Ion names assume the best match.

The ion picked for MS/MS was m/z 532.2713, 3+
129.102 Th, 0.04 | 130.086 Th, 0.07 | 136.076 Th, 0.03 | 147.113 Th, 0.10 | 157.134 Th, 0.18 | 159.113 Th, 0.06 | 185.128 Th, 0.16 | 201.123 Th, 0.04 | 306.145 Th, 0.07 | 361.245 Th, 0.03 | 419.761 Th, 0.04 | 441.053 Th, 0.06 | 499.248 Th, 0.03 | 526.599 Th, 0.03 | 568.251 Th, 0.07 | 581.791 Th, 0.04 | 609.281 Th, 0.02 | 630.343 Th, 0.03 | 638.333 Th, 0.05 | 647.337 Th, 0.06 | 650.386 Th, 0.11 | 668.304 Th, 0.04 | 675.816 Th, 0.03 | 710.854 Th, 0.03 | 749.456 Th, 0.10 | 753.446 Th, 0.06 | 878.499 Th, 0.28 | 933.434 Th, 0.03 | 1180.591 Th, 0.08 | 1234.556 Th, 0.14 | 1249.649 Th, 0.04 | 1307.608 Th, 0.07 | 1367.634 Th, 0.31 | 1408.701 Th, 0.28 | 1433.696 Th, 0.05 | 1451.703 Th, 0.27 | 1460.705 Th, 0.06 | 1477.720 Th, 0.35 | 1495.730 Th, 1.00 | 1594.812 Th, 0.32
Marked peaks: 147.11 -> y(1) +K, 361.25 -> y(3) +TL, 1180.59 -> y(11), 647.34 -> y(12)^2 +I, 1408.70 -> y(13) +D, 1495.73 -> y(14) +S, 499.25 -> y(14)^3, 1234.56 -> b(12), 129.10 -> y(1)-H2O, 130.09 -> y(1)-NH3, 581.79 -> y(11)-H2O^2, 638.33 -> y(12)-H2O^2, 1477.72 -> y(14)-H2O, 159.11 -> a(2), 526.60 -> precursor-NH3^3, 157.13 -> int(IA-CO), 185.13 -> int(IA), 201.12 -> int(TV)
Interpretation: VSDIATVLQPGDTLK and a calcium ion in place of two protons (+37.947 Da), position not fixed by the fragments - very likely, 90%
Observed mass: 1593.792 Da

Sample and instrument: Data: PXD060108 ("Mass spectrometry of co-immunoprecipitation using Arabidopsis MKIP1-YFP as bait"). The sample analysed here came from Arabidopsis thaliana. Sample conditions: strain: Col-0; extract: anti-YFP co-immunoprecipitate. The digest was prepared with trypsin. Tandem mass spectra were obtained on Q Exactive. The peak lists were processed by MaxQuant, which moves fragments of known charge to their 1+ m/z.